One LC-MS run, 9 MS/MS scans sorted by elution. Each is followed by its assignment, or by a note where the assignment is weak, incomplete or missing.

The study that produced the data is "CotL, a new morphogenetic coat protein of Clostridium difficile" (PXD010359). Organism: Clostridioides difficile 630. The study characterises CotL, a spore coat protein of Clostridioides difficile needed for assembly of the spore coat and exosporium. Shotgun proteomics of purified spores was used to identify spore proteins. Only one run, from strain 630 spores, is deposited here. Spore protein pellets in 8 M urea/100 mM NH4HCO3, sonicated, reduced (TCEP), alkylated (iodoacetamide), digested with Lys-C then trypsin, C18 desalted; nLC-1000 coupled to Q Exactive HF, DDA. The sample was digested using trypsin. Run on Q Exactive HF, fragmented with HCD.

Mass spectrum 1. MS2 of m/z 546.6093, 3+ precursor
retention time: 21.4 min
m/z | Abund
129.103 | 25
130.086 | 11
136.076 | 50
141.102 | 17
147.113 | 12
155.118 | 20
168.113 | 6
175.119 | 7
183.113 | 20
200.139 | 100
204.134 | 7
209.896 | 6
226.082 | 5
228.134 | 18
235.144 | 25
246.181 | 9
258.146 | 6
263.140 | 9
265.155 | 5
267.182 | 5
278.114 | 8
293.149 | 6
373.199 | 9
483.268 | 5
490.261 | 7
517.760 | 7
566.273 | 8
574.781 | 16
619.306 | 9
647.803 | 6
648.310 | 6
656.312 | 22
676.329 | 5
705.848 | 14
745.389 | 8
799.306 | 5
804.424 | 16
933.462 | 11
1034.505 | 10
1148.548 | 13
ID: NIVYNTEK(cam)ETNQK
Conf.: 60%
Other possibilities: NIVYNTEKE(cam)TNQK (prob. 10%); something else (prob. 30%)
What each peak is, taking the likeliest candidate: [(147.113, "y1+"), (619.306, "y5+"), (804.424, "y6+"), (933.462, "y7+"), (1034.505, "y8+"), (517.760, "y8++"), (656.312, "y10++"), (705.848, "y11++"), (228.134, "b2+"), (490.261, "b4+"), (1148.548, "b9+"), (574.781, "b9++"), (129.103, "y1-H2O+"), (130.086, "y1-NH3+"), (258.146, "y2-NH3+"), (647.803, "y10-NH3++"), (566.273, "b9-NH3++"), (200.139, "a2+"), (235.144, "internal-VY-CO"), (263.140, "internal-VY"), (278.114, "internal-YN"), (136.076, "immonium Y"), (648.310, "y10-NH3++ isotope")]

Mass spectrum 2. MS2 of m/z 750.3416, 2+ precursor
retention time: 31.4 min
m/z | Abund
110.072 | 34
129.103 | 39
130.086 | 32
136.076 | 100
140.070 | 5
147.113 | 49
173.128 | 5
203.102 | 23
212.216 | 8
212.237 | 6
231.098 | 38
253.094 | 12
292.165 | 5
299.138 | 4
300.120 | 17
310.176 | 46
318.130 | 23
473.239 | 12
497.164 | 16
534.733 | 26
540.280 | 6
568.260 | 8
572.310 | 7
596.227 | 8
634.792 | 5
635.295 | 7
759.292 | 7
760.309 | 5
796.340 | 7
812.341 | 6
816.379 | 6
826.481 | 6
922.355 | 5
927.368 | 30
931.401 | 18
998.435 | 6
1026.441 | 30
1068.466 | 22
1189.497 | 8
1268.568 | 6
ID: TESLHDEDVYYK with an M+1 precursor
Conf.: 99%
Modifications: none
Share of listed intensity explained: 89%
Order taken from the database: T1-E2
What each peak is: [(147.113, "y1+"), (310.176, "y2+"), (473.239, "y3+"), (572.310, "y4+"), (816.379, "y6+"), (931.401, "y7+"), (1068.466, "y8+"), (534.733, "y8++"), (1268.568, "y10+"), (634.792, "y10++"), (231.098, "b2+"), (318.130, "b3+"), (812.341, "b7+"), (927.368, "b8+"), (1026.441, "b9+"), (1189.497, "b10+"), (129.103, "y1-H2O+"), (130.086, "y1-NH3+"), (292.165, "y2-H2O+"), (300.120, "b3-H2O+"), (203.102, "a2+"), (998.435, "a9+"), (253.094, "internal-HD"), (497.164, "internal-HDED"), (110.072, "immonium H"), (136.076, "immonium Y"), (635.295, "y10++ isotope")]

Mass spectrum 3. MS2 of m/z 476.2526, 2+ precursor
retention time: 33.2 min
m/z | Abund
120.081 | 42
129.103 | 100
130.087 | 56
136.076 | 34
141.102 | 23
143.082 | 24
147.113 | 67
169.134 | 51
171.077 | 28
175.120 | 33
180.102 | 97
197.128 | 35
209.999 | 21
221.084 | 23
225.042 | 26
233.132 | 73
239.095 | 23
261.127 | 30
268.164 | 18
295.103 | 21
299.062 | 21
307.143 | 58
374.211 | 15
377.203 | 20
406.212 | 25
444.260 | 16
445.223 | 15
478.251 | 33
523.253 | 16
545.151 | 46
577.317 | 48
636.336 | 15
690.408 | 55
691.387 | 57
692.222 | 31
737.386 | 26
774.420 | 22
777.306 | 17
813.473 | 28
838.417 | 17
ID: IM(ox)ATIVC(cam)K
Conf.: 99%
Modifications: oxidation on M2 and carbamidomethylation on C7
Share of listed intensity explained: 40%
Order taken from the database: A3-I5
What each peak is: [(147.113, "y1+"), (307.143, "y2+"), (406.212, "y3+"), (691.387, "y6+"), (838.417, "y7+"), (261.127, "b2+"), (129.103, "y1-H2O+"), (130.087, "y1-NH3+"), (774.420, "y7-CH4SO+"), (197.128, "b2-CH4SO+"), (268.164, "b3-CH4SO+"), (233.132, "a2+")]

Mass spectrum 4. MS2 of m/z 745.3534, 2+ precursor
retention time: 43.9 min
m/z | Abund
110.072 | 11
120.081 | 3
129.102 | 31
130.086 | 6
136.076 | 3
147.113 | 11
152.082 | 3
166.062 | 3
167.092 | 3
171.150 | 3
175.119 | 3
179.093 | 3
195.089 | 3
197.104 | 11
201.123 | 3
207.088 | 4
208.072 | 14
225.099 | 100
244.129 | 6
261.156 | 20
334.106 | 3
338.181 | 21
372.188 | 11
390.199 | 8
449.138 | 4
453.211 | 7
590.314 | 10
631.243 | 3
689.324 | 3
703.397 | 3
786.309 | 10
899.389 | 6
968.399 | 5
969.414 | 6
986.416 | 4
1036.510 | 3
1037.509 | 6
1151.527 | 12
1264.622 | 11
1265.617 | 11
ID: SHIDSMDISIENK with an M+1 precursor
Conf.: 99%
Modifications: none
Share of listed intensity explained: 84%
Order taken from the database: S1-H2, S5-D7
What each peak is: [(147.113, "y1+"), (261.156, "y2+"), (390.199, "y3+"), (590.314, "y5+"), (703.397, "y6+"), (1036.510, "y9+"), (1151.527, "y10+"), (1264.622, "y11+"), (225.099, "b2+"), (338.181, "b3+"), (453.211, "b4+"), (786.309, "b7+"), (899.389, "b8+"), (986.416, "b9+"), (129.102, "y1-H2O+"), (130.086, "y1-NH3+"), (244.129, "y2-NH3+"), (372.188, "y3-H2O+"), (207.088, "b2-H2O+"), (197.104, "a2+"), (201.123, "internal-IS"), (334.106, "internal-DSM"), (110.072, "immonium H"), (1037.509, "y9+ isotope"), (1265.617, "y11+ isotope")]

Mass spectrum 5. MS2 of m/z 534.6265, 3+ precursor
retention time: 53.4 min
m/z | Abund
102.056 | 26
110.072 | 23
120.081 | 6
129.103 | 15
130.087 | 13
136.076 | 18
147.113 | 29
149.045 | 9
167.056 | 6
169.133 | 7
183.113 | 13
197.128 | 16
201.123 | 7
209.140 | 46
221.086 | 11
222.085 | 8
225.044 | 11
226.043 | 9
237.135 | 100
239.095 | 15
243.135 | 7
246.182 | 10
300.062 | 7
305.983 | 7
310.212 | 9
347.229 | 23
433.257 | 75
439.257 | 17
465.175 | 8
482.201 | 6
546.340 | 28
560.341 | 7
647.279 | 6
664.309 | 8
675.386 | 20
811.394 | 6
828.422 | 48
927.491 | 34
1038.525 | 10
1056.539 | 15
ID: HVPVIEVD(-h2o)GNNVTVK
Conf.: 85%
Other possibilities: something else (prob. 15%)
Modifications: dehydration on D8
Share of listed intensity explained: 82%
Order taken from the database: H1-V2, P3-V4, D8-N10, N11-V12
What each peak is: [(147.113, "y1+"), (246.182, "y2+"), (347.229, "y3+"), (560.341, "y5+"), (828.422, "y8+"), (927.491, "y9+"), (1056.539, "y10+"), (237.135, "b2+"), (433.257, "b4+"), (546.340, "b5+"), (675.386, "b6+"), (129.103, "y1-H2O+"), (130.087, "y1-NH3+"), (811.394, "y8-NH3+"), (1038.525, "y10-H2O+"), (209.140, "a2+"), (169.133, "internal-VP-CO"), (183.113, "internal-VT-H2O"), (197.128, "internal-VP"), (201.123, "internal-VT"), (243.135, "internal-IE"), (310.212, "internal-PVI"), (439.257, "internal-PVIE"), (102.056, "immonium E"), (110.072, "immonium H")]

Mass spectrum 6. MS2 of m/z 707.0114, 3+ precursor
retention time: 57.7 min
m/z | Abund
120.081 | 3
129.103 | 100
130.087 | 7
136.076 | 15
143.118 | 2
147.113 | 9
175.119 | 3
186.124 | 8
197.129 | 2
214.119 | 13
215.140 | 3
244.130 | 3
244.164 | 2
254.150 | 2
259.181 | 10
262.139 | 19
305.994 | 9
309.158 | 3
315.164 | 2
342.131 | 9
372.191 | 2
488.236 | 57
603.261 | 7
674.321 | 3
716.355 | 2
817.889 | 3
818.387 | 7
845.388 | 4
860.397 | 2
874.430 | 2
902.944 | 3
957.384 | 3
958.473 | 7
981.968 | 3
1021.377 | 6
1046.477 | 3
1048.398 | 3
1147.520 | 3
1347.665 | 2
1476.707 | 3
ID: (cam)-VGTGLTADC(cam)TKLEIDPEDK
Conf.: 85%
Other possibilities: something else (prob. 15%)
Modifications: carbamidomethylation on the N-terminus and carbamidomethylation on C9
Share of listed intensity explained: 77%
Order taken from the database: T6-D8, C9-K11, P16-E17
What each peak is: [(147.113, "y1+"), (262.139, "y2+"), (488.236, "y4+"), (603.261, "y5+"), (716.355, "y6+"), (845.388, "y7+"), (958.473, "y8+"), (1347.665, "y11+"), (674.321, "y11++"), (817.889, "y14++"), (874.430, "y15++"), (902.944, "y16++"), (981.968, "y18++"), (214.119, "b2+"), (315.164, "b3+"), (372.191, "b4+"), (130.087, "y1-NH3+"), (244.130, "y2-H2O+"), (129.103, "a1+"), (186.124, "a2+"), (197.129, "internal-LT-H2O"), (215.140, "internal-LT"), (342.131, "internal-DPE")]

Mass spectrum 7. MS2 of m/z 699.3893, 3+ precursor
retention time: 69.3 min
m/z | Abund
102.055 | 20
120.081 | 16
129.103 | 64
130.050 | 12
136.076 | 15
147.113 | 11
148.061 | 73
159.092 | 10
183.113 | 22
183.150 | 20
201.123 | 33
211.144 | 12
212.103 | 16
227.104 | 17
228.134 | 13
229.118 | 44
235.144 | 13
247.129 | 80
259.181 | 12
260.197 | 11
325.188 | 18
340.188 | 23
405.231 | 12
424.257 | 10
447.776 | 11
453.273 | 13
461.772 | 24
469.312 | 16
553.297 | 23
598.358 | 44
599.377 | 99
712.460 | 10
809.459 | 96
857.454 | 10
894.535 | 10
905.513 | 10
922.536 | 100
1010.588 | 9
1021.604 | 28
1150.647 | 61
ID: KWGEKEVVESNPIPELLK with an M+1 precursor
Conf.: 90%
Modifications: none
Share of listed intensity explained: 23%
Order taken from the database: K1-V7, V8-E9, S10-P12, P14-L16
What each peak is: [(147.113, "y1+"), (260.197, "y2+"), (599.377, "y5+"), (712.460, "y6+"), (1010.588, "y9+"), (857.454, "b7+"), (129.103, "y1-H2O+"), (453.273, "y8-H2O++"), (102.055, "immonium E"), (159.092, "immonium W")]

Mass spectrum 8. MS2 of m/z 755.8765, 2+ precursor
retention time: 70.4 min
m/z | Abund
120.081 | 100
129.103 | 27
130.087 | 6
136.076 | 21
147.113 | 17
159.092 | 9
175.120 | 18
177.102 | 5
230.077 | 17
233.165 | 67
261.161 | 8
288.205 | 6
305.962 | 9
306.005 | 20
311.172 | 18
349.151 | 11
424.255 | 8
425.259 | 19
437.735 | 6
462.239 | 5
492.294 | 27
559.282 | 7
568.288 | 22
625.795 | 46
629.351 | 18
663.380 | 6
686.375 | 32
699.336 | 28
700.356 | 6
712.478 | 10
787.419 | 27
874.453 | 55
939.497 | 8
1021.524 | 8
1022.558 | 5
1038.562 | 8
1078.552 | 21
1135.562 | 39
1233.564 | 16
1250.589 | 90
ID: LFN(deam)GGFSTGHGFLR
Conf.: 90%
Modifications: deamidation on N3
Share of listed intensity explained: 76%
Order taken from the database: G11-F12
What each peak is: [(175.120, "y1+"), (288.205, "y2+"), (492.294, "y4+"), (629.351, "y5+"), (686.375, "y6+"), (787.419, "y7+"), (874.453, "y8+"), (437.735, "y8++"), (1021.524, "y9+"), (1078.552, "y10+"), (1135.562, "y11+"), (568.288, "y11++"), (1250.589, "y12+"), (625.795, "y12++"), (699.336, "y13++"), (261.161, "b2+"), (559.282, "y11-H2O++"), (1233.564, "y12-NH3+"), (233.165, "a2+"), (230.077, "internal-N(deam)GG"), (349.151, "internal-GGFS"), (120.081, "immonium F")]

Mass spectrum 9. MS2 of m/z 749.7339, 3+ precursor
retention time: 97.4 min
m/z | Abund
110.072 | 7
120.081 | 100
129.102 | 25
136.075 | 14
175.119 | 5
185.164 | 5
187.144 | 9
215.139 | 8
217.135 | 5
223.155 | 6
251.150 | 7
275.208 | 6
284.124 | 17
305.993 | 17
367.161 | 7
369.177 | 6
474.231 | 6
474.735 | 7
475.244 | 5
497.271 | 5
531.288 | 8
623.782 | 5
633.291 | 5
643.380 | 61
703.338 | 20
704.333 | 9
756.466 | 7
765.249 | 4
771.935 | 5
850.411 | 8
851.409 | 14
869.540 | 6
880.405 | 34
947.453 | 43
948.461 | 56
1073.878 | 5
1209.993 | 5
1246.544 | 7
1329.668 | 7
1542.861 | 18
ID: HLYSTFMPADTLLIPGVDKK with an M+1 precursor
Conf.: 90%
Modifications: none
Share of listed intensity explained: 55%
Order taken from the database: H1-L2, Y3-M7, P8-L12, P15-D18
What each peak is: [(275.208, "y2+"), (643.380, "y6+"), (756.466, "y7+"), (869.540, "y8+"), (251.150, "b2+"), (880.405, "b7+"), (129.102, "y1-H2O+"), (1246.544, "b11-H2O+"), (623.782, "b11-H2O++"), (223.155, "a2+"), (187.144, "internal-TL-CO"), (215.139, "internal-TL"), (284.124, "internal-PAD"), (369.177, "internal-PGVD"), (497.271, "internal-PGVDK"), (110.072, "immonium H"), (120.081, "immonium F"), (136.075, "immonium Y")]